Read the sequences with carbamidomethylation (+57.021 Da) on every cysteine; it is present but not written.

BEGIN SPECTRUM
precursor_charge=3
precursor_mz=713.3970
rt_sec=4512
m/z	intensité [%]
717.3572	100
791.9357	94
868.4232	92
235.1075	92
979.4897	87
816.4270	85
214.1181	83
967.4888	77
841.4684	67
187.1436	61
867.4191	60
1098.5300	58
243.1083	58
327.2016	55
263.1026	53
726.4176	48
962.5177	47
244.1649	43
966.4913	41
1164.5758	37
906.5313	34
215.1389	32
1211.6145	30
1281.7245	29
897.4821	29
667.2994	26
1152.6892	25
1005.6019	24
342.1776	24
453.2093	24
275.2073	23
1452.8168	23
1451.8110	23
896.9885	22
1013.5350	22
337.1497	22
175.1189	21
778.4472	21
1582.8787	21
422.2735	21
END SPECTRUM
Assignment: LTNQVMGIEFVKDQIFKK - 0.99
Modifications: none
Molecular formula: C98H160N24O27S
Share of listed intensity explained: 36%
Source protein: Trifunctional enzyme subunit alpha, mitochondrial (A0A7M7GF85)
Species: Nasonia vitripennis
Neutral mass: 2137.169 Da
Order not shown by the fragments: L1-T2, N3-Q4, G7-I8, D13-I15
Interpreted peaks: 791.9357: y13(2+); 841.4684: y14(2+); 187.1436: a2; 726.4176: y12(2+); 962.5177: y16(2+); 906.5313: y7; 215.1389: b2; 1281.7245: y10; 897.4821: y15-NH3(2+) iso1; 1152.6892: y9; 1005.6019: y8; 342.1776: int(NQV); 275.2073: y2; 1452.8168: y12 iso1; 1451.8110: y12; 896.9885: y15-NH3(2+); 778.4472: y6; 1582.8787: y13; 422.2735: y3
Looks chimeric with: VNLMVTVVDYDR (2+, m/z 712.37): 175.1189: y1; 214.1181: b2; 327.2016: b3; 453.2093: y3; 667.2994: y5; 867.4191: y7; 966.4913: y8

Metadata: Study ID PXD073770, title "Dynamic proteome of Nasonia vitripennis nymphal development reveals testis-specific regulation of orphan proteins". The biological source of the sample is Nasonia vitripennis. enzyme=trypsin. These spectra were measured on Q Exactive HF.